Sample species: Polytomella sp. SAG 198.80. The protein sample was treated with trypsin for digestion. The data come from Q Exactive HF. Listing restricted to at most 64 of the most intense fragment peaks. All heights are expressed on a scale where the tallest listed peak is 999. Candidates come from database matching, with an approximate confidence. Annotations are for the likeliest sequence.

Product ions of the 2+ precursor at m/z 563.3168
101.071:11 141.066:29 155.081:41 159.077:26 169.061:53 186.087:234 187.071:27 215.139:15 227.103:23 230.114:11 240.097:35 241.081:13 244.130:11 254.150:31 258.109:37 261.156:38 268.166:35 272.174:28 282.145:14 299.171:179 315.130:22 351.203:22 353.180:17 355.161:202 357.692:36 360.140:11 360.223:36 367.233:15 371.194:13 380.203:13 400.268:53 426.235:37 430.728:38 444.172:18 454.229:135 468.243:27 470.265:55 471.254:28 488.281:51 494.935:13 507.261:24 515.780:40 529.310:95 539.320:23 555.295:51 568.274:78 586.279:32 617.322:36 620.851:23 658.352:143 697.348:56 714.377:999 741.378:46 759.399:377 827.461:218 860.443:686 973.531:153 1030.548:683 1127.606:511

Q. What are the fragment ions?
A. 261.156 (y2 +NK) | 360.223 (y3 +V) | 488.281 (y4 +Q) | 617.322 (y5 +E) | 714.377 (y6 +P) | 357.692 (y6(2+)) | 827.461 (y7 +L) | 186.087 (b2 +GQ) | 299.171 (b3 +L) | 244.130 (y2-NH3) | 471.254 (y4-NH3) | 697.348 (y6-NH3) | 169.061 (b2-NH3) | 282.145 (b3-NH3) | 355.161 (PEQ internal) | 454.229 (PEQV internal) | 468.243 (LPEQ internal) | 568.274 (PEQVN internal) | 101.071 (immonium Q)

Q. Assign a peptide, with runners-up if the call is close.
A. GQLLPEQVNK - 99%

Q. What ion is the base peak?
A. Assignment for m/z 714.377: y6, i.e. the last 6 residues (PEQVNK), charge 1+.